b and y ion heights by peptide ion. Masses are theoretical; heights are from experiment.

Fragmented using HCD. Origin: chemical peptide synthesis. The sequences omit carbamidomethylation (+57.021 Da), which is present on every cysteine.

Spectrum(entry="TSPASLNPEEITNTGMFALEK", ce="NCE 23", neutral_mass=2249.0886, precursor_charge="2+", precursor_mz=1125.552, ions={389.239: (50, "y3"), 460.277: (50, "y4"), 557.293: (150, "b6"), 607.345: (50, "y5"), 671.336: (400, "b7"), 795.407: (50, "y7"), 896.455: (50, "y8"), 1010.498: (100, "y9"), 1026.474: (50, "b10"), 1031.512: (999, "y19^2+"), 1111.545: (250, "y10"), 1139.558: (100, "b11"), 1224.629: (100, "y11"), 1579.767: (350, "y14"), 1693.810: (100, "y15")})

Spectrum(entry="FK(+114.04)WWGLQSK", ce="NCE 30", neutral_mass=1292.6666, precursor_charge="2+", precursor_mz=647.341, ions={147.113: (150, "y1"), 234.145: (170, "y2"), 362.203: (120, "y3"), 390.214: (260, "b2"), 452.737: (20, "y7^2+"), 475.287: (60, "y4"), 532.309: (390, "y5"), 573.806: (130, "y8^2+"), 576.293: (160, "b3"), 718.388: (420, "y6"), 762.372: (60, "b4"), 819.394: (30, "b5"), 904.468: (999, "y7"), 932.478: (50, "b6"), 1060.536: (30, "b7"), 1146.605: (60, "y8"), 1147.568: (40, "b8")})

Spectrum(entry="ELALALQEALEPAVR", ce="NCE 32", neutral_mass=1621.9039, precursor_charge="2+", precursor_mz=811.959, ions={175.119: (290, "y1"), 243.134: (350, "b2"), 274.187: (40, "y2"), 314.171: (729, "b3"), 427.255: (250, "b4"), 442.277: (999, "y4"), 498.292: (350, "b5"), 571.320: (340, "y5"), 611.376: (110, "b6"), 684.404: (310, "y6"), 755.441: (559, "y7"), 868.477: (80, "b8"), 884.484: (589, "y8"), 939.515: (40, "b9"), 1012.542: (829, "y9"), 1125.626: (659, "y10"), 1196.663: (619, "y11"), 1309.747: (90, "y12")})

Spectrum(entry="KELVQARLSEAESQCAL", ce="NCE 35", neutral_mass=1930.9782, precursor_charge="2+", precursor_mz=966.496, ions={132.102: (276, "y1"), 203.139: (431, "y2"), 258.145: (534, "b2"), 363.170: (947, "y3"), 371.229: (534, "b3"), 470.297: (482, "b4"), 577.830: (138, "b10^2+"), 613.349: (362, "b11^2+"), 677.870: (999, "b12^2+"), 721.386: (861, "b13^2+"), 785.415: (792, "b14^2+"), 825.494: (379, "b7"), 865.431: (413, "b15^2+"), 900.949: (172, "b16^2+"), 938.578: (155, "b8"), 1025.610: (189, "b9"), 1154.653: (758, "b10"), 1225.690: (396, "b11"), 1334.637: (241, "y12"), 1354.733: (930, "b12"), 1441.765: (276, "b13"), 1462.695: (224, "y13")})

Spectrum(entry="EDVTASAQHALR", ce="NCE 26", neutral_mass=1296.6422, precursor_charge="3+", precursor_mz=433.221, ions={175.119: (80, "y1"), 245.077: (180, "b2"), 248.653: (50, "y4^2+"), 288.203: (60, "y2"), 312.682: (40, "y5^2+"), 344.145: (20, "b3"), 348.201: (160, "y6^2+"), 359.240: (150, "y3"), 391.717: (779, "y7^2+"), 427.236: (819, "y8^2+"), 477.759: (999, "y9^2+"), 496.299: (280, "y4"), 527.294: (130, "y10^2+"), 584.807: (30, "y11^2+"), 624.358: (150, "y5"), 695.395: (110, "y6"), 782.427: (240, "y7"), 853.464: (80, "y8"), 954.512: (30, "y9")})

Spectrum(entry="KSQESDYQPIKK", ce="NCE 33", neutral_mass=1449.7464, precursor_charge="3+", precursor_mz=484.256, ions={147.113: (100, "y1"), 216.134: (20, "b2"), 243.176: (120, "y4^2+"), 275.208: (370, "y2"), 338.151: (10, "b6^2+"), 344.193: (50, "b3"), 388.292: (80, "y3"), 388.737: (40, "y6^2+"), 473.235: (100, "b4"), 485.345: (999, "y4"), 560.267: (50, "b5"), 613.403: (30, "y5"), 661.833: (30, "y11^2+"), 675.294: (789, "b6"), 776.466: (40, "y6"), 838.358: (200, "b7"), 891.493: (20, "y7"), 966.416: (30, "b8"), 978.525: (30, "y8"), 1107.568: (20, "y9")})

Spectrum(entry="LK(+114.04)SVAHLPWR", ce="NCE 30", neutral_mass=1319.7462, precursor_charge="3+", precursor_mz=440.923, ions={175.119: (140, "y1"), 229.629: (70, "y3^2+"), 286.171: (10, "y4^2+"), 354.701: (90, "y5^2+"), 356.229: (20, "b2"), 361.198: (40, "y2"), 375.716: (210, "b6^2+"), 390.219: (70, "y6^2+"), 432.259: (20, "b7^2+"), 439.753: (20, "y7^2+"), 443.261: (20, "b3"), 458.251: (999, "y3"), 483.269: (250, "y8^2+"), 542.330: (10, "b4"), 571.335: (280, "y4"), 604.338: (130, "y9^2+"), 613.367: (200, "b5"), 708.394: (90, "y5"), 750.426: (110, "b6"), 779.431: (90, "y6"), 878.500: (30, "y7"), 965.532: (50, "y8")})

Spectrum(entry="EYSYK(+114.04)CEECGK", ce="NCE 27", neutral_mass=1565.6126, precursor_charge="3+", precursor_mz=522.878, ions={147.113: (270, "y1"), 204.134: (170, "y2"), 247.107: (589, "y4^2+"), 293.113: (70, "b2"), 364.165: (310, "y3"), 391.644: (320, "y6^2+"), 493.208: (360, "y4"), 512.713: (909, "y7^2+"), 594.245: (330, "y8^2+"), 622.250: (689, "y5"), 637.761: (569, "y9^2+"), 719.292: (60, "y10^2+"), 782.281: (999, "y6"), 1024.419: (70, "y7")})

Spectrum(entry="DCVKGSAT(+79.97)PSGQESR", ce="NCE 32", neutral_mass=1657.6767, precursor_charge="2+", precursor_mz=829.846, ions={175.119: (80, "y1"), 262.151: (120, "y2"), 276.065: (370, "b2"), 375.133: (130, "b3"), 503.228: (70, "b4"), 560.250: (70, "b5"), 642.783: (170, "y12^2+"), 718.319: (70, "b7"), 760.358: (999, "y7"), 772.332: (290, "y14^2+"), 1156.463: (340, "y11"), 1284.558: (90, "y12")})